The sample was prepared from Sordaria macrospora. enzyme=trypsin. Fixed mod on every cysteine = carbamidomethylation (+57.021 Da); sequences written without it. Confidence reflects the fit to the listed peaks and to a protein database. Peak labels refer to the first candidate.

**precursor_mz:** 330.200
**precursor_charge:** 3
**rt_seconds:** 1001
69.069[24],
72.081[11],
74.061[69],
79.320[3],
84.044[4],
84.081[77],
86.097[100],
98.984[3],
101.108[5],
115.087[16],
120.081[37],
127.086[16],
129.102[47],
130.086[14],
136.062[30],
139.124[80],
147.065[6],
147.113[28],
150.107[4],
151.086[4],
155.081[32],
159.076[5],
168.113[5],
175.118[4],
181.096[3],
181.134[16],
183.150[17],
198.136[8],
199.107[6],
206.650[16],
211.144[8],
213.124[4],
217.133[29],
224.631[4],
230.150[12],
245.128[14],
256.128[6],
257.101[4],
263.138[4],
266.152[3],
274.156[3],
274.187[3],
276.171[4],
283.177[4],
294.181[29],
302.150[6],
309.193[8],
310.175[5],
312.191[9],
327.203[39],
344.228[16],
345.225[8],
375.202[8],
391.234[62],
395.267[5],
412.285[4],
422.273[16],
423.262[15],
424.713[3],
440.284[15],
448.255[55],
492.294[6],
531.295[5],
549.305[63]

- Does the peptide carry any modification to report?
  Modifications to report: none.

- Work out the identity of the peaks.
  74.061 = y1++ | 84.081 = immonium K-NH3 | 86.097 = immonium L/I | 101.108 = a1 | 120.081 = immonium F | 127.086 = int(GP-CO) | 129.102 = y1-H2O | 130.086 = y1-NH3 | 147.113 = y1 | 155.081 = int(GP) | 159.076 = int(TG) | 181.096 = int(TP-H2O) | 183.150 = int(PI-CO) | 199.107 = int(TP) | 211.144 = int(PI) | 213.124 = b2-NH3 | 217.133 = int(PF-CO) | 224.631 = y4++ | 230.150 = b2 | 245.128 = int(PF) | 256.128 = int(TGP) | 266.152 = y5-H2O++ | 276.171 = y2-H2O | 294.181 = y2 | 302.150 = int(GPF) | 309.193 = b3-H2O | 310.175 = b3-NH3 | 312.191 = int(TPI) | 327.203 = b3 | 391.234 = y3 | 422.273 = b4-H2O | 423.262 = b4-NH3 | 440.284 = b4 | 448.255 = y4 | 531.295 = y5-H2O | 549.305 = y5

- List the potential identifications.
  KTPITGPFK
Confidence: 0.99